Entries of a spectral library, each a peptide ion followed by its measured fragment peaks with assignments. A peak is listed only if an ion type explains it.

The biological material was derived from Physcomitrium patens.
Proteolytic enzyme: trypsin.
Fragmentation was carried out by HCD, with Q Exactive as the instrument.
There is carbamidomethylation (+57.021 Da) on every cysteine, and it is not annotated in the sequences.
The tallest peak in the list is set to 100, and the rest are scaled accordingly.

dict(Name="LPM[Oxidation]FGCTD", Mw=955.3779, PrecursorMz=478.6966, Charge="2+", mz_array=[116.034,120.081,133.043,134.045,183.149,211.144,217.081,235.092,358.178,498.270,505.249,534.277,562.267,694.301,722.302], intensity_array=[16.5,33.2,17.8,100.0,15.3,9.7,29.3,59.7,11.0,9.6,16.5,9.9,32.5,13.3,18.2], ion=["y1-H2O","imm. F","imm. C(cam)","y1","a2","b2","y2-H2O","y2","b3","b5-CH4SO","b4","a5","b5","a6","b6"])
Chance of being right: 99%

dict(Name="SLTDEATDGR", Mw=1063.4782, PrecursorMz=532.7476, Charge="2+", mz_array=[173.128,175.119,201.123,232.140,448.213,519.250,523.739,648.294,763.317,864.372], intensity_array=[100.0,9.2,56.9,32.2,15.7,25.2,7.1,22.8,22.2,47.8], ion=["a2","y1","b2","y2","y4","y5","p-H2O++","y6","y7","y8"])
Chance of being right: 99%

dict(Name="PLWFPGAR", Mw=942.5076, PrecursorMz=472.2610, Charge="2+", mz_array=[120.081,155.081,159.092,175.120,183.149,211.144,272.175,300.171,302.150,383.202,397.223,400.230,547.300,733.378,846.464], intensity_array=[3.7,1.8,18.6,5.0,59.8,23.7,2.6,2.0,100.0,11.7,5.8,31.2,22.6,60.9,16.2], ion=["imm. F","internal PG","imm. W","y1","a2","b2","internal LW-CO","internal LW","internal FPG","y4-NH3","b3","y4","y5","y6","y7"])
Chance of being right: 99%